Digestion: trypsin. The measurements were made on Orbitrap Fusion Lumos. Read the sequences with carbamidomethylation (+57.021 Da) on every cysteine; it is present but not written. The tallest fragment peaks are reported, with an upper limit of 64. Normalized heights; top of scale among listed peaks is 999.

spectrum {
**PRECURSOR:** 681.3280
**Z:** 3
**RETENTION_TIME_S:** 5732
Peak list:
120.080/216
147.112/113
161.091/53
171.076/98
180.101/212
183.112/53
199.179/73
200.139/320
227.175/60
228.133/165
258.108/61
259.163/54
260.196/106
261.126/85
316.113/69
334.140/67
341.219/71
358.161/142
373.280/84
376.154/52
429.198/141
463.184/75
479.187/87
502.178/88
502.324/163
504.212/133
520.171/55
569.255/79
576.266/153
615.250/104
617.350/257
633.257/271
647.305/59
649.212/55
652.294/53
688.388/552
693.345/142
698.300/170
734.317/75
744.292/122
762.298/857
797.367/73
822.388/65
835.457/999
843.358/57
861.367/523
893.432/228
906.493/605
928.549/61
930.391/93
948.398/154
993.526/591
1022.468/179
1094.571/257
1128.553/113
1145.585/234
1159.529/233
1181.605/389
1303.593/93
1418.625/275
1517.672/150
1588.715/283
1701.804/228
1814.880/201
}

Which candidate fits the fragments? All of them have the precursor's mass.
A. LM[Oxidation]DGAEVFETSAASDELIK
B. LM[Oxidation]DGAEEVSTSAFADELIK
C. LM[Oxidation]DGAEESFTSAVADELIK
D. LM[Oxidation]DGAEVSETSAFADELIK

(B)
Totals of matched b and y ions: 9 for A, 18 for B, 11 for C and 15 for D.

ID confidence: 0.99
Matched peaks: 147.11 [y1]; 260.20 [y2]; 373.28 [y3]; 502.32 [y4]; 617.35 [y5]; 688.39 [y6]; 835.46 [y7]; 906.49 [y8]; 993.53 [y9]; 1094.57 [y10]; 1181.61 [y11]; 261.13 [b2]; 376.15 [b3]; 504.21 [b5]; 633.26 [b6]; 762.30 [b7]; 861.37 [b8]; 948.40 [b9]; 569.26 [b6-CH4SO]; 615.25 [b6-H2O]; 698.30 [b7-CH4SO]; 744.29 [b7-H2O]; 797.37 [b8-CH4SO]; 843.36 [b8-H2O]; 930.39 [b9-H2O]; 199.18 [LI-CO internal]; 227.18 [LI internal]; 258.11 [GAE internal]; 316.11 [ADE internal]; 334.14 [FAD internal]; 358.16 [EEV internal]; 429.20 [AEEV internal]; 463.18 [FADE internal]; 120.08 [imm(F)]